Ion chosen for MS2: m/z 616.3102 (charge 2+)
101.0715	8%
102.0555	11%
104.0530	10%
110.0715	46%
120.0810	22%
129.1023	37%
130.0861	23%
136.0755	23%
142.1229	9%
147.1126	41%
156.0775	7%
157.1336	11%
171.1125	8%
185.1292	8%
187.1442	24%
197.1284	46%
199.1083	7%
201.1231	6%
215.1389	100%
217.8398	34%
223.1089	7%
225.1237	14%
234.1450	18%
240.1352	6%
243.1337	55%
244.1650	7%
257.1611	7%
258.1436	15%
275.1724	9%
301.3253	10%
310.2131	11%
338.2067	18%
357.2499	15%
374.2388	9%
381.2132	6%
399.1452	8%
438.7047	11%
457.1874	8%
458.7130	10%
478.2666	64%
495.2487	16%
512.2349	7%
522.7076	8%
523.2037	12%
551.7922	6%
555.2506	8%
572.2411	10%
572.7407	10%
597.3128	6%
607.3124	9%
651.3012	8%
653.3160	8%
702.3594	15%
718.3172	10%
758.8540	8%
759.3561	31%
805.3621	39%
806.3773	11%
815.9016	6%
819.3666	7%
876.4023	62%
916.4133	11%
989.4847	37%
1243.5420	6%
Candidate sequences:
  ELLACSHPFSK (prob. 99%)
PTMs: none; Molecular formula: C55H86N14O16S; Theoretical neutral mass: 1230.6067 Da; Precursor error: -0.7 ppm; Matched intensity: 59%; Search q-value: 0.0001; Source protein: Beta-adrenergic receptor kinase 1 (Grk2, Q99MK8); Protein's organism: Mus musculus; Precursor neutral mass: 1230.606 Da; Order not fixed by the main ion series: S6-H7
Ion assignments: 215.1389 [a2], 478.2666 [y4], 876.4023 [y8], 243.1337 [b2], 110.0715 [imm H], 147.1126 [y1], 805.3621 [y7], 989.4847 [y9], 129.1023 [y1-H2O], 130.0861 [y1-NH3], 120.0810 [imm F], 234.1450 [y2], 338.2067 [b3-H2O], 495.2487 [y9(2+)], 702.3594 [y6], 225.1237 [b2-H2O], 102.0555 [a1], 438.7047 [y8(2+)], 157.1336 [internal LA-CO], 185.1292 [internal LA], 399.1452 [internal ACSH], 381.2132 [y3], 597.3128 [y5-H2O], 551.7922 [y10(2+)]

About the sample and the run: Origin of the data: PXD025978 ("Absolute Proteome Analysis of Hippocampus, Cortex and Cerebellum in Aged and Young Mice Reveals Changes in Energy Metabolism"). The biological source of the sample is Mus musculus. Conditions of this sample: strain: C57BL/10J; extract: SDS lysate, MED FASP LysC and trypsin digest. The proteins underwent trypsin digestion. Mass spectrometer Q Exactive HF, fragmentation HCD.